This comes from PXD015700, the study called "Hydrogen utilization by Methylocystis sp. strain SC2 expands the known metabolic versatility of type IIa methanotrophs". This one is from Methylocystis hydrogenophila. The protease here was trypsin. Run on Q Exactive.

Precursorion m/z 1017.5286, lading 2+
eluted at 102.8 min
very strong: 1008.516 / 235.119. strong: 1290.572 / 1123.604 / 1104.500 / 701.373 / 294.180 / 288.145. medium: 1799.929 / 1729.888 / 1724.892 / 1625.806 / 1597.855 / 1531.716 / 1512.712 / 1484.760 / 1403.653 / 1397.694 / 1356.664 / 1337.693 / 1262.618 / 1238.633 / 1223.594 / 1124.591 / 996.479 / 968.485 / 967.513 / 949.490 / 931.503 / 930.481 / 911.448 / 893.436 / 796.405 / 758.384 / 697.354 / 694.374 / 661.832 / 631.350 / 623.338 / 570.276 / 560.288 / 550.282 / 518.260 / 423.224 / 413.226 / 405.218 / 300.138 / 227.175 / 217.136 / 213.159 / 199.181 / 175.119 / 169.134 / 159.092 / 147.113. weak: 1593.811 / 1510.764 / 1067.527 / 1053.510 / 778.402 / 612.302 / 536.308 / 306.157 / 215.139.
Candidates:
1) HPAMLFVDGVSSVASLEFK 90%
Modifications: none
Chemical formula: C93H144N22O27S
Calculated mass: 2033.0292 Da
Mass error: +6.6 ppm
Share of listed intensity explained: 61%
Cleavages seen: 14 of 18
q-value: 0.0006
From protein: Serine--glyoxylate aminotransferase (LMG27198_36260, A0A9W6GX41)
Measured neutral mass: 2033.043 Da
Order not fixed by the main ion series: H1-P2, G9-V10, S11-V13
Labelled peaks: {"y1": 147.113, "b2": 235.119, "b3-H2O": 288.145, "y2": 294.180, "internal PAM": 300.138, "b3": 306.157, "y3-H2O": 405.218, "y3": 423.224, "y4": 536.308, "b5": 550.282, "internal PAMLF": 560.288, "b12-H2O++": 612.302, "y5": 623.338, "b13-H2O++": 661.832, "y6": 694.374, "b6": 697.354, "b7-H2O": 778.402, "b7": 796.405, "b8-H2O": 893.436, "b8": 911.448, "y9-H2O": 949.490, "y9": 967.513, "precursor-H2O++": 1008.516, "b10": 1067.527, "y11": 1123.604, "b12-H2O": 1223.594, "y12": 1238.633, "y13": 1337.693, "y14": 1484.760, "b16-H2O": 1593.811, "y15": 1597.855, "y17": 1799.929}